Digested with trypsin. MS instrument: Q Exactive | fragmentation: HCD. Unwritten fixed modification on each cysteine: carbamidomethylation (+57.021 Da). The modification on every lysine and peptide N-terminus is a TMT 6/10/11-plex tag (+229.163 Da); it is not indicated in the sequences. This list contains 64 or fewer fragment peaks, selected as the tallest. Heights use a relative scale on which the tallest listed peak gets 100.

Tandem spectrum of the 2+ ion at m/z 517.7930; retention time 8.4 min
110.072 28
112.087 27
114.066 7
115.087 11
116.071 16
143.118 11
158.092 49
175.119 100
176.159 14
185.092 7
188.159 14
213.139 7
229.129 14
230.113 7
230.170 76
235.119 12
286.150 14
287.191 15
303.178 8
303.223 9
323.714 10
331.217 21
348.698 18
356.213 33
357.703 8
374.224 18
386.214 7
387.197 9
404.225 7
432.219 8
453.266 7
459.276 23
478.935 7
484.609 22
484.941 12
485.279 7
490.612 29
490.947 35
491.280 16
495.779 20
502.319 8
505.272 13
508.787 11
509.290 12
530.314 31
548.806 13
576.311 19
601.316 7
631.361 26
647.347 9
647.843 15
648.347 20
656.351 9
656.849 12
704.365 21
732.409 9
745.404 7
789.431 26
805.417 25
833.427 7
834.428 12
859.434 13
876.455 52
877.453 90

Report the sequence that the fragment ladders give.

For the precursor at m/z 517.7930 in charge state 2+, the neutral mass is 1033.571 Da.

y fragments, read from the C-terminus, starting with one water and one proton (19.018):
y1 175.119: +156.101 = R
y? 303.178: +128.059 = a gap, perhaps Q, or A + G
y? 404.225: +101.047 = T
y? 505.272: +101.047 = T
y? 576.311: +71.039 = A
y? 704.365: +128.054 = Q
The gap from the last y ion to the whole peptide (MH+) is 330.21, which corresponds to T with the terminal +229.16

In the b series, reading runs from the N-terminus and begins at a proton (1.007):
b1 331.217: +330.210 = T with the terminal +229.16
b2 459.276: +128.059 = Q
b3 530.314: +71.038 = A
b4 631.361: +101.047 = T
b5 732.409: +101.048 = T
b6 789.431: +57.022 = G
Step from the final b ion to the whole peptide (MH+ - H2O): 227.14 = a gap, perhaps A + R, or L/I + N, or Q + V

Across the two ladders, b 789.431 to the complement of y 175.119: 71.04 = A

The matched sequence, TQATTGAR, has a theoretical mass of 1033.572 Da.

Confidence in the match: 0.99
Labelled peaks: immonium R-NH3 112.087; y1-NH3 158.092; y1 175.119; y2-NH3 229.129; internal-TGA 230.113; whole tag 230.170; y3-NH3 286.150; y3 303.178; a1 303.223; b1 331.217; y4-H2O 386.214; y4-NH3 387.197; y4 404.225; b2 459.276; a3 502.319; y5 505.272; precursor-H2O^2 508.787; precursor-H2O^2 iso1 509.290; b3 530.314; y6 576.311; b4 631.361; y7 704.365; b5 732.409; b6 789.431